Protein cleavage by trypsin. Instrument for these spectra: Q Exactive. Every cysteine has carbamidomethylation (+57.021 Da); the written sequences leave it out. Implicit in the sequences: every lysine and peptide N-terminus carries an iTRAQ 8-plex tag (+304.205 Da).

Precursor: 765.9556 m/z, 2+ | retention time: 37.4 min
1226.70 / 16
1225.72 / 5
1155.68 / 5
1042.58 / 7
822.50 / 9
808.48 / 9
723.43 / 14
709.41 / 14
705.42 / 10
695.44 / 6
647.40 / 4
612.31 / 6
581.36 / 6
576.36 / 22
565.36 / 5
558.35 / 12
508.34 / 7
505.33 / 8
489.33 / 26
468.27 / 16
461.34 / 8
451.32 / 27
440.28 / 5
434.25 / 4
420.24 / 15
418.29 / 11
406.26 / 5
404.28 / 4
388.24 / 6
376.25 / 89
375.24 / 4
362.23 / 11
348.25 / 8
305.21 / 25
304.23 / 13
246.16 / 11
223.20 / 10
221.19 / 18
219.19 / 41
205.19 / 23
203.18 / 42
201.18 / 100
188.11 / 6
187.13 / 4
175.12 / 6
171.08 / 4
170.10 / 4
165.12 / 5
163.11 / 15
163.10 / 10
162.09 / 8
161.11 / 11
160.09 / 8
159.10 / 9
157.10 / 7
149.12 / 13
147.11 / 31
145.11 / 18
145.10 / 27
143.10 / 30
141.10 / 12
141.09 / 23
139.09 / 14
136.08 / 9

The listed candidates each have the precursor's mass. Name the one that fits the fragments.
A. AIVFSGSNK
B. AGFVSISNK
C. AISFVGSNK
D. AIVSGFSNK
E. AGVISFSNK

AISFVGSNK, listed as C. b and y ions that find a matching peak: 8 for A, 4 for B, 11 for C, 6 for D and 4 for E.

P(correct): 99%
Fragment ions:
348.25: a1
376.25: b1
451.32: y1
461.34: a2
489.33: b2
558.35: b3-H2O
565.36: y2
576.36: b3
695.44: a4
705.42: b4-H2O
709.41: y4
723.43: b4
808.48: y5
822.50: b5
1042.58: y7
1155.68: y8